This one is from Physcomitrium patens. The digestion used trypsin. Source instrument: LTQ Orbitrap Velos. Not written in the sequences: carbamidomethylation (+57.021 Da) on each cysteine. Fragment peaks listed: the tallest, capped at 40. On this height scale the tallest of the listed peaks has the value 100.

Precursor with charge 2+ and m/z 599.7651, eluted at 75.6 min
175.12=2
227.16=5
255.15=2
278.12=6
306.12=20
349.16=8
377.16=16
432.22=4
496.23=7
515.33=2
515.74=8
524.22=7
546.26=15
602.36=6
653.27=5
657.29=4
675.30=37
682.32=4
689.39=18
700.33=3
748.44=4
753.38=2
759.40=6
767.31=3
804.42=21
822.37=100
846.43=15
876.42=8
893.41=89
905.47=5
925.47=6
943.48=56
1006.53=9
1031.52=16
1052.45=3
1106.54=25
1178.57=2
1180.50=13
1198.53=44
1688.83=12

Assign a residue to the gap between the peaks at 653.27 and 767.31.
The gap comes to 114.04. The residue that fits is asparagine (N), residue mass 114.04.

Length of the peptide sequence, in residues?
Residue count: 11.

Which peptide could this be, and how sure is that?
* [-17.0265]-QGHAFENGAER, 0.99

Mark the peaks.
175.12 = y1 | 278.12 = a3 | 306.12 = b3 | 349.16 = a4 | 377.16 = b4 | 432.22 = y4 | 496.23 = a5 | 515.74 = y9^2 | 524.22 = b5 | 546.26 = y5 | 653.27 = b6 | 657.29 = y6-H2O | 675.30 = y6 | 767.31 = b7 | 822.37 = y7 | 893.41 = y8

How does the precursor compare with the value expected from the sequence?
The error is -0.5 ppm, given a calculated m/z of 599.7654.

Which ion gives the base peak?
The identity of the m/z 822.37 peak is y7: the last 7 residues (FENGAER), charge 1+.